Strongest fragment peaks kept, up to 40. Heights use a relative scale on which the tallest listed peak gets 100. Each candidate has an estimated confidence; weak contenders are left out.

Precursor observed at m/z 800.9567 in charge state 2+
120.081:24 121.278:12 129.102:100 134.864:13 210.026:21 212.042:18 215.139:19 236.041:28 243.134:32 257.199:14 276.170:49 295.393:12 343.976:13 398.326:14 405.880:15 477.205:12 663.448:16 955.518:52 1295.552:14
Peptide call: ELFKKPLEQNNIK (weak, 60%)
Neutral mass: 1599.899 Da
Interpreted peaks: 120.081: Imm-F | 129.102: y1-18 | 215.139: a2 | 243.134: b2 | 955.518: y8

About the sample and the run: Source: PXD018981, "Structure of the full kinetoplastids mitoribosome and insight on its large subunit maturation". Species in the dataset: Leishmania tarentolae and Trypanosoma cruzi cruzi. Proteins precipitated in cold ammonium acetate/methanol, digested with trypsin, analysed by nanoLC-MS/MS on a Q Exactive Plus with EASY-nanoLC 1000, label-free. The sample was digested using trypsin. The spectra were recorded with HCD fragmentation.